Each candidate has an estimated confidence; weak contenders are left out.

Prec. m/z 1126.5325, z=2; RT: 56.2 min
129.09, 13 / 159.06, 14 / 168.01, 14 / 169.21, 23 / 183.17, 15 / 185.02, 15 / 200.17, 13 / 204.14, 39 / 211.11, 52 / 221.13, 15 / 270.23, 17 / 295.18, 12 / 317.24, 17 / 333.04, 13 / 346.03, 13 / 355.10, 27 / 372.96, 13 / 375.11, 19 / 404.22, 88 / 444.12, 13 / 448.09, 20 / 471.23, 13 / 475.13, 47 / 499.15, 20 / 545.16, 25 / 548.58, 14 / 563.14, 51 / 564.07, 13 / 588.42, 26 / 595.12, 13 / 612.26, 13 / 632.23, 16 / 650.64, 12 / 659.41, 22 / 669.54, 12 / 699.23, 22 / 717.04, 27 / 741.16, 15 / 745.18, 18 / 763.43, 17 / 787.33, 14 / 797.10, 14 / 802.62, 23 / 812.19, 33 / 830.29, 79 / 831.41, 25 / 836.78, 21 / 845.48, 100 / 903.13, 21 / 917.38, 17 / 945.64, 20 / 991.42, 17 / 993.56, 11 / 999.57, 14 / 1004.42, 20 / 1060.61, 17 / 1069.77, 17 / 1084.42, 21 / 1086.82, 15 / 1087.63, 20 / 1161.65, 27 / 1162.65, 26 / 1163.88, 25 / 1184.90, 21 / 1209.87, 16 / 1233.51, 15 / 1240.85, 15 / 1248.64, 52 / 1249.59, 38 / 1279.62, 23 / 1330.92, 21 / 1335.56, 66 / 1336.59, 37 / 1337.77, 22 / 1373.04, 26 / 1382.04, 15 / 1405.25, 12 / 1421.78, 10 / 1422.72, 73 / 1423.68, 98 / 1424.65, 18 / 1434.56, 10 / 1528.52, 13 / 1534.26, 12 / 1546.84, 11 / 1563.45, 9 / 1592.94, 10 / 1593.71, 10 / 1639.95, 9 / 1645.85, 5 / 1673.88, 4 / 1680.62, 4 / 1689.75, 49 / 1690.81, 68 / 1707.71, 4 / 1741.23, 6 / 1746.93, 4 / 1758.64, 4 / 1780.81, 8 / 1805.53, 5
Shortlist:
  TSGSDDPGLSSSTDSAQALASLGK [high]
Modified residues: none
Molecular formula: C90H150N26O41
Theoretical neutral mass: 2251.0452 Da
Cleavages seen: 18 of 23
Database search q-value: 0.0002
Protein: EH domain-binding protein 1 (Ehbp1, Q69ZW3)
Taxon: Mus musculus
Measured neutral mass: 2251.050 Da
Matched peaks: y18 2+ (845.48) | y4 (404.22) | b9 (830.29) | y15 (1422.72) | y14 (1335.56) | y13 (1248.64) | b6 (563.14) | y18 (1689.75) | y5 (475.13) | y2 (204.14) | y13 isotope (1249.59) | y14 isotope (1336.59) | b9-H2O (812.19) | b8 (717.04) | y12 (1161.65) | y6 (588.42) | b9 isotope (831.41) | b6-H2O (545.16) | b8-H2O (699.23) | y7 (659.41) | y19 2+ (903.13) | b5 (448.09) | y10 (945.64) | b11 (1004.42) | y3 (317.24) | b10 (917.38) | y11 (1060.61) | a7 (632.23) | y17 2+ (797.10) | y8 (787.33) | y1-H2O (129.09) | b4 (333.04) | b6 isotope (564.07) | y17 (1592.94)

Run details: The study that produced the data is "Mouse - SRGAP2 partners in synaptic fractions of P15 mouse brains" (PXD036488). Taxon: Mus musculus. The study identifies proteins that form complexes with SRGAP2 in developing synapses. The sample: strain: Swiss; material: brain synaptic membrane fraction; time: postnatal day 15; extract: co-immunoprecipitation, on-bead tryptic digest. The enzyme used for digestion was trypsin. Which instrument and fragmentation? Orbitrap Fusion and HCD. Fragment tolerance: 0.5 m/z.